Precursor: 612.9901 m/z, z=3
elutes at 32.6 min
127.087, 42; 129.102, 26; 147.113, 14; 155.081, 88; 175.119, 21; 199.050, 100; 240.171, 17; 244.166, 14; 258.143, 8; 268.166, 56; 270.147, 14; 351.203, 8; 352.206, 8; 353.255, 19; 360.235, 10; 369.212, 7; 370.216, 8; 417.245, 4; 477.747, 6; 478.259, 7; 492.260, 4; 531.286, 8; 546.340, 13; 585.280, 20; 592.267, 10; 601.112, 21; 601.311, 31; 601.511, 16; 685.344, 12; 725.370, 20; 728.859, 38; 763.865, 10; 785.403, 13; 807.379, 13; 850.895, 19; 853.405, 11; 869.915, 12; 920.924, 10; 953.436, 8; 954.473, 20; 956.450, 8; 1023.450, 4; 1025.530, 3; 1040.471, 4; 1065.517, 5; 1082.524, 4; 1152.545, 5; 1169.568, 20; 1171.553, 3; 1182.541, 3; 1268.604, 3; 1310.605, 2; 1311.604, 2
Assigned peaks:
147.113 → y1 +K
417.245 → y4 +AAQ
531.286 → y5 +N
725.370 → y7 +GH
954.473 → y9 +TQ
477.747 → y9^2
1082.524 → y10 +Q
1169.568 → y11 +S
585.280 → y11^2
685.344 → y13^2 +TV
728.859 → y14^2 +S
785.403 → y15^2 +L
155.081 → b2 +GP
268.166 → b3 +L
129.102 → y1-H2O
258.143 → y2-NH3
1065.517 → y10-NH3
1152.545 → y11-NH3
127.087 → a2
240.171 → a3
Match: GPLLSTVSQTQGHNAAQK (firm)
PTMs: none | Calculated mass: 1835.9490 Da | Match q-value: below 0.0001 | Protein: Kinesin-like protein (Kifc5b, E9PUA5) | Neutral mass: 1835.948 Da

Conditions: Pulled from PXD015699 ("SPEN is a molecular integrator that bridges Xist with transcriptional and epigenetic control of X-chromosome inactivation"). Sample: Mus musculus. Sample details: material: nuclear extract; extract: GFP-trap immunoprecipitate. Proteins were subjected to digestion with trypsin. MS2 spectra: HCD, acquired on Q Exactive HF-X.